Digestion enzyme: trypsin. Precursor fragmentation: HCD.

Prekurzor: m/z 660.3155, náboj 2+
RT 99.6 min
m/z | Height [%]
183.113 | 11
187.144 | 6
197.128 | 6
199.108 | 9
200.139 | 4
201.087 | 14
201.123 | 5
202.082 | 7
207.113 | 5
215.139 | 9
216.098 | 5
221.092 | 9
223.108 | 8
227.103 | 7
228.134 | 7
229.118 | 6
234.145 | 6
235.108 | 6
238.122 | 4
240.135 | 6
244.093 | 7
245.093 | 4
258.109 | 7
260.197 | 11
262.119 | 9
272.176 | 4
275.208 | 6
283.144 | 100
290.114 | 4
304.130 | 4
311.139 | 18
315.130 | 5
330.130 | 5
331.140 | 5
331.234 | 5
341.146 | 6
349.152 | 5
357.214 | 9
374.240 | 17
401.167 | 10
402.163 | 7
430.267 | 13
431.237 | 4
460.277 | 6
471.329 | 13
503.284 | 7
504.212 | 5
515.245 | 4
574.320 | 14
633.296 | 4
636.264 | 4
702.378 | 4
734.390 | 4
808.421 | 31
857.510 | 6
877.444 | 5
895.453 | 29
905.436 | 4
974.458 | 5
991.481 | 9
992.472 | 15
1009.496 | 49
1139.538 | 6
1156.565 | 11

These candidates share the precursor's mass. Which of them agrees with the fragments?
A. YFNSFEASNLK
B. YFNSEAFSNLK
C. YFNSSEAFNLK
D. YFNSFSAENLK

YFNSFSAENLK, choice D. The matched b and y ions number 7 for A, 7 for B, 7 for C and 9 for D.

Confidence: 99%
Labelled peaks: 260.20 (y2) | 374.24 (y3) | 503.28 (y4) | 574.32 (y5) | 808.42 (y7) | 895.45 (y8) | 1009.50 (y9) | 1156.57 (y10) | 311.14 (b2) | 357.21 (y3-NH3) | 877.44 (y8-H2O) | 991.48 (y9-H2O) | 992.47 (y9-NH3) | 1139.54 (y10-NH3) | 283.14 (a2) | 200.14 (int NL-CO) | 201.09 (int AE) | 202.08 (int NS) | 207.11 (int SF-CO) | 216.10 (int EN-CO) | 228.13 (int NL) | 235.11 (int SF) | 244.09 (int EN) | 262.12 (int FN) | 315.13 (int AEN) | 331.14 (int FNS-H2O) | 349.15 (int FNS) | 402.16 (int SAEN)